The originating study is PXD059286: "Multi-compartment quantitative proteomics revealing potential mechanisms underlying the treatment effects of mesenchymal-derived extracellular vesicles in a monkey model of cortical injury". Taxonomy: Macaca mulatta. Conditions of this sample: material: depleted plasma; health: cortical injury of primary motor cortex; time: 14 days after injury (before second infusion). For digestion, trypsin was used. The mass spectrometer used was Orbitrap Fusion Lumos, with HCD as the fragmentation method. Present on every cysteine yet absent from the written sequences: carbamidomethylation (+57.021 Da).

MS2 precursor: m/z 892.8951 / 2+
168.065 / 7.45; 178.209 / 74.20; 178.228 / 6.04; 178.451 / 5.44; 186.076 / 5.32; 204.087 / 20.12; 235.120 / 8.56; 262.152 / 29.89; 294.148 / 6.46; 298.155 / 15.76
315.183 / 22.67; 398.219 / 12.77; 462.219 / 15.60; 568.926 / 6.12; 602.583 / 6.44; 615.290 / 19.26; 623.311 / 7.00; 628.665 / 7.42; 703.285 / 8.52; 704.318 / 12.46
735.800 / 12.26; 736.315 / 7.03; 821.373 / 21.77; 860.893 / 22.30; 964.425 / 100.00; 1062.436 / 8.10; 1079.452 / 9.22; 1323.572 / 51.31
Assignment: WKM(ox)PFDPHDTHDSR (confidence 0.90)
Matched intensity: 65%; Backbone bonds with an ion: 6 of 13; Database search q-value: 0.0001
Identified fragments:
168.065 / 7.45 <unknown>; 178.209 / 74.20 <unknown>; 178.228 / 6.04 <unknown>; 178.451 / 5.44 <unknown>; 186.076 / 5.32 <unknown>; 204.087 / 20.12 <unknown>; 235.120 / 8.56 <int. PH>; 262.152 / 29.89 <y_2>; 294.148 / 6.46 <unknown>; 298.155 / 15.76 <b_2-17>
315.183 / 22.67 <b_2>; 398.219 / 12.77 <b_3-64>; 462.219 / 15.60 <b_3>; 568.926 / 6.12 <unknown>; 602.583 / 6.44 <unknown>; 615.290 / 19.26 <y_5>; 623.311 / 7.00 <unknown>; 628.665 / 7.42 <unknown>; 703.285 / 8.52 <int. PHDTHD>; 704.318 / 12.46 <unknown>
735.800 / 12.26 <unknown>; 736.315 / 7.03 <unknown>; 821.373 / 21.77 <b_6>; 860.893 / 22.30 <precursor-64^2+>; 964.425 / 100.00 <y_8>; 1062.436 / 8.10 <y_9-17>; 1079.452 / 9.22 <y_9>; 1323.572 / 51.31 <y_11>